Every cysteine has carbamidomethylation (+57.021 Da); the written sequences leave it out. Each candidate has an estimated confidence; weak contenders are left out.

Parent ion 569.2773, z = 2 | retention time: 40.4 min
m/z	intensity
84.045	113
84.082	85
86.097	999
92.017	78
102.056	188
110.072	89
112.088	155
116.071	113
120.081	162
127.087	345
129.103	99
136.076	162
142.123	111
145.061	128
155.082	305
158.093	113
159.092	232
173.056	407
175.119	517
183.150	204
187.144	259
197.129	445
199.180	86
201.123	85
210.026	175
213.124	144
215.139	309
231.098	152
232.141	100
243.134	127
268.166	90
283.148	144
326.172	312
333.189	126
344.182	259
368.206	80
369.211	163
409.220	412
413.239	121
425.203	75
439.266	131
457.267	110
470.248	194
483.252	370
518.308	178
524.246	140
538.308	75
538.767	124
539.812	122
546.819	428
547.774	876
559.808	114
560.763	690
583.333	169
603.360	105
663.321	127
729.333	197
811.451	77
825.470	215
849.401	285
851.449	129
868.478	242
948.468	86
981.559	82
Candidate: [Carbamyl]-EVWRDFSR [90%]
PTMs: carbamylation on the N-terminus
Chemical formula: C50H72N16O15
Calculated mass: 1136.5363 Da
Precursor mass error: +3.3 ppm
Matched intensity: 32%
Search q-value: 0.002
Source protein: Metal-dependent carboxypeptidase (NITINOP_1893, A0A0S4KQY7)
Protein positions: 96-103
Precursor neutral mass: 1136.540 Da
Residues whose order the peaks leave open: V2-R4, F6-S7
Annotation: 84.05 -> Imm-E-H2O, 102.06 -> Imm-E, 112.09 -> Imm-R-NH3, 120.08 -> Imm-F, 145.06 -> a1, 158.09 -> y1-NH3, 159.09 -> Imm-W, 173.06 -> b1, 175.12 -> y1, 409.22 -> y3, 425.20 -> y6-NH3++, 483.25 -> y7++, 524.25 -> y4, 560.76 -> p-NH3++, 663.32 -> y5-NH3, 729.33 -> b5, 849.40 -> y6-NH3, 948.47 -> y7-NH3

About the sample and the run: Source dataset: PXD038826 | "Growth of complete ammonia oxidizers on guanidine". The sample was prepared from Candidatus Nitrospira inopinata. Proteins were cut into peptides with trypsin. Measured on Q Exactive HF (HCD).